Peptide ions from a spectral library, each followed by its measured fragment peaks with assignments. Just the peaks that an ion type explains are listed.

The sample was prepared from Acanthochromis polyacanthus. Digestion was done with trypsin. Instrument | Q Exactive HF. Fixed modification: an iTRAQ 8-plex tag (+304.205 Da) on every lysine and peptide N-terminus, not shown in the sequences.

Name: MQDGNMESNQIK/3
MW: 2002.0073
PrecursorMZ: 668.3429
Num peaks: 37
101.072 92 immonium Q
102.055 107 immonium E
104.053 249 immonium M
172.072 33 GN internal
184.072 39 SN-H2O internal
202.082 87 SN internal
243.109 67 NQ internal
244.091 21 QD internal
261.090 70 ME internal
287.099 27 DGN internal
305.210 189 cleaved tag
408.255 41 a1
436.251 341 b1
451.316 999 y1
536.314 13 a2
564.309 147 b2
564.401 384 y2
675.435 75 y3-NH3
679.337 194 b3
692.460 36 y3
736.356 81 b4
806.502 36 y4
822.403 39 a5
832.384 14 b5-H2O
833.376 14 b5-NH3
850.402 542 b5
876.498 35 y5-NH3
893.535 77 y5
953.443 54 a6
964.426 13 b6-NH3
981.444 151 b6
1005.555 13 y6-NH3
1022.582 24 y6
1110.488 118 b7
1179.497 29 b8-H2O
1197.505 38 b8
1311.559 29 b9
Confidence: near certain